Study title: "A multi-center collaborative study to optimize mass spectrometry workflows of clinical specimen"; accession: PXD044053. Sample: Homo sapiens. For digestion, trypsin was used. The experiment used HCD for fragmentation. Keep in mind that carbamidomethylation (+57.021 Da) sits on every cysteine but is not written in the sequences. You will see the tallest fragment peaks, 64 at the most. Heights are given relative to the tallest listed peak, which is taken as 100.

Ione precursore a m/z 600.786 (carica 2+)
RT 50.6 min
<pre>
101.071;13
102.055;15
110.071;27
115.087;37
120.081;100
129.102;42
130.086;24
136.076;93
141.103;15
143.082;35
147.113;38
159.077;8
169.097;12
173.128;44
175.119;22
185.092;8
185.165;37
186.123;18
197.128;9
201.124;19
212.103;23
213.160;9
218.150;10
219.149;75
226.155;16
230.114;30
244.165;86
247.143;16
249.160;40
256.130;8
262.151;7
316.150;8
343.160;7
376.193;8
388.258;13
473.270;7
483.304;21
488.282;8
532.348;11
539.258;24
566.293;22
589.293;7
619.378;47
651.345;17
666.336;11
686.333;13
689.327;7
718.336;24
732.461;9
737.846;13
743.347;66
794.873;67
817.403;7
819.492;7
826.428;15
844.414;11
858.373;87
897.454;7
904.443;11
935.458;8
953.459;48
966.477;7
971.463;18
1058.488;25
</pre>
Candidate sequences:
1. AASLDGFYNSR - confident, 99%
Modifications: none; Elemental formula: C52H77N15O18; Intensity explained: 37%; Protein match: Seizure protein 6 homolog (SEZ6, Q53EL9); Neutral mass: 1199.557 Da; Order not fixed by the main ion series: G6-F7
Fragment matches: 175.119 [y1]; 262.151 [y2]; 376.193 [y3]; 539.258 [y4]; 743.347 [y6]; 858.373 [y7]; 971.463 [y8]; 1058.488 [y9]; 143.082 [b2]; 230.114 [b3]; 212.103 [b3-H2O]; 115.087 [a2]; 316.150 [internal SLD]; 120.081 [imm F]; 136.076 [imm Y]